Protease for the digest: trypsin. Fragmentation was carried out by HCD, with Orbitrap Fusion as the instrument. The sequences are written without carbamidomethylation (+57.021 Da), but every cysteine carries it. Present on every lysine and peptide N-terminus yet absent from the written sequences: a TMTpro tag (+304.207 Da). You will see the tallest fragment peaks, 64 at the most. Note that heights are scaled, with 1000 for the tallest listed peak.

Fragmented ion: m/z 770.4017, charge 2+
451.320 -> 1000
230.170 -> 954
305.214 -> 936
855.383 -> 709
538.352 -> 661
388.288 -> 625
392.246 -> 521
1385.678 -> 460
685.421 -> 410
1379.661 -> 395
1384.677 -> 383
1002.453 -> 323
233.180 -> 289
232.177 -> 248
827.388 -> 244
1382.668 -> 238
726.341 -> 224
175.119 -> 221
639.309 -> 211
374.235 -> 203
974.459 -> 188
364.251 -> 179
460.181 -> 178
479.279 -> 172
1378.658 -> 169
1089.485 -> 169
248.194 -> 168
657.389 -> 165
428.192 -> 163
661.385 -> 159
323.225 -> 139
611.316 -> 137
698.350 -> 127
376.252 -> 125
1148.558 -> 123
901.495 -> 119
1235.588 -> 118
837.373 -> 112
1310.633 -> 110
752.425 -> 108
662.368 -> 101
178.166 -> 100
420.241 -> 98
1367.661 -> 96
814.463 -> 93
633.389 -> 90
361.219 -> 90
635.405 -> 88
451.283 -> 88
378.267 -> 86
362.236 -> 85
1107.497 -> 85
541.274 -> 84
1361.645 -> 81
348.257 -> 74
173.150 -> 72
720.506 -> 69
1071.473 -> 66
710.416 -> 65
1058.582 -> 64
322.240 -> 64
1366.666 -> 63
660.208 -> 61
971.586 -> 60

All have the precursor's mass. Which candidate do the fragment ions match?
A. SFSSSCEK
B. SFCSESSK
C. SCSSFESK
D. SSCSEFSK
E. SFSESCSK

D, namely SSCSEFSK.

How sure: very strong
Assignments: 451.320 y1 | 538.352 y2 | 685.421 y3 | 814.463 y4 | 901.495 y5 | 1148.558 y7 | 392.246 b1 | 479.279 b2 | 639.309 b3 | 726.341 b4 | 855.383 b5 | 1002.453 b6 | 1089.485 b7 | 837.373 b5-H2O | 1071.473 b7-H2O | 364.251 a1 | 451.283 a2 | 611.316 a3 | 698.350 a4 | 827.388 a5 | 974.459 a6 | 305.214 tag ion